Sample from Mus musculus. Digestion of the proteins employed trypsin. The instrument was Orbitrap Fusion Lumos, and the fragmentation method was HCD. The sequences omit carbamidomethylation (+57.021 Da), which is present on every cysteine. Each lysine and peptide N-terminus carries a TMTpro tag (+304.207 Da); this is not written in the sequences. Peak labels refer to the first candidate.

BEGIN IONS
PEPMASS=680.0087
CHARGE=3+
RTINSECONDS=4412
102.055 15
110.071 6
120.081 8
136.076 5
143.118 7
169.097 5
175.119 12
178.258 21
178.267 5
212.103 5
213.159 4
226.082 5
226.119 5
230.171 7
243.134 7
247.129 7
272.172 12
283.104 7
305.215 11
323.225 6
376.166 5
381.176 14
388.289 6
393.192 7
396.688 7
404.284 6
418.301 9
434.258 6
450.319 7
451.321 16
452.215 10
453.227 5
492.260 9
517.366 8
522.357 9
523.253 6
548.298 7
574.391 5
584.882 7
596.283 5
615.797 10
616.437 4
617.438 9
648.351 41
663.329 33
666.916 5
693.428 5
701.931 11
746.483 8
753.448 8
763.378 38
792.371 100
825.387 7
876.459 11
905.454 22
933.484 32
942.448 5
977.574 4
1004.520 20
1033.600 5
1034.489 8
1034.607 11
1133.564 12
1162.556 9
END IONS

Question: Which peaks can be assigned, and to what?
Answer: 102.055 Imm-E; 175.119 y1; 243.134 internal EI; 305.215 tag ion; 376.166 y3-17; 393.192 y3; 434.258 b1; 492.260 y4; 548.298 b2; 648.351 y6; 663.329 b3; 763.378 y7; 792.371 b4; 876.459 y8; 905.454 b5; 933.484 y9; 1004.520 y10; 1034.489 b6; 1133.564 y11; 1162.556 b8

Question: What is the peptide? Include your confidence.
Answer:
#1 ENDEIEAGIDGVVSMR | 99%

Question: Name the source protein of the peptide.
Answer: Oxaloacetate tautomerase FAHD1, mitochondrial (Fahd1, Q8R0F8), residues 198 to 213.

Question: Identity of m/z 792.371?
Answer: For m/z 792.371, the assignment is b4: the first 4 residues (ENDE), charge 1+.

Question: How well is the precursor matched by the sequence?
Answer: Compared with the calculated m/z (680.0076), the error amounts to +1.6 ppm.

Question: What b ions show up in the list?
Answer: b1, b2, b3, b4, b5, b6 and b8.